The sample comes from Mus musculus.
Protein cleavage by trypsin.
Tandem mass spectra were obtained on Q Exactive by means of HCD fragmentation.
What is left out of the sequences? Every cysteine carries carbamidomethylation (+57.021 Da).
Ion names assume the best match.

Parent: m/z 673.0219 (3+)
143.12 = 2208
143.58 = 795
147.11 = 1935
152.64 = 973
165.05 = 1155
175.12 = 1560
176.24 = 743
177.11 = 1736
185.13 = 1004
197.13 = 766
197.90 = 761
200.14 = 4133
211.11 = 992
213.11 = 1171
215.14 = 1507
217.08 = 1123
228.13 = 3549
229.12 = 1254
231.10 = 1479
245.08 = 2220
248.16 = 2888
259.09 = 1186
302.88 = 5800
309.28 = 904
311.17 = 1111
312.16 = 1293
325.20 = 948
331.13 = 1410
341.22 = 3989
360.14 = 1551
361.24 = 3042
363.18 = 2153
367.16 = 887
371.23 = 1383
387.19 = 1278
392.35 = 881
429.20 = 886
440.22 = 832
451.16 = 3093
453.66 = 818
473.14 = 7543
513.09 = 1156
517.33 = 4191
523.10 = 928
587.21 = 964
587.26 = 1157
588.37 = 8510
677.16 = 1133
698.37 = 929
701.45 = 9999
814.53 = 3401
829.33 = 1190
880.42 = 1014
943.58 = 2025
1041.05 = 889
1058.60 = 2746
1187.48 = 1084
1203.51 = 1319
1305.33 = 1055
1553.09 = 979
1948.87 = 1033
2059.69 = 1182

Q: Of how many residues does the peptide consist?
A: The peptide is 18 residues long.

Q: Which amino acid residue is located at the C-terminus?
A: K = lysine.

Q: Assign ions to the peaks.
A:
mz,ion
147.11,y1
248.16,y2
361.24,y3
517.33,y4
588.37,y5
701.45,y6
814.53,y7
943.58,y8
1058.60,y9
228.13,b2
587.26,b5
1203.51,b11
211.11,b2-NH3
311.17,b3-H2O
312.16,b3-NH3
440.22,b4-H2O
829.33,b8-NH3
200.14,a2
185.13,internal IA
197.13,internal LT-H2O
215.14,internal LT
217.08,internal DE-CO
229.12,internal LD
231.10,internal TE
245.08,internal DE
259.09,internal EE
341.22,internal IAK[Formyl]
360.14,internal TEE
371.23,internal K[Formyl]LT

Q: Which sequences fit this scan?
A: NLTEEMAGLDEIIAK[Formyl]LTK
Certainty: 0.90
Other contenders: none

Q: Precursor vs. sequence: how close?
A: The calculated m/z is 673.0222, so the error is -0.5 ppm.

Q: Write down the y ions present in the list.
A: y1, y2, y3, y4, y5, y6, y7, y8 and y9.

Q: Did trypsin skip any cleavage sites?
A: No, none.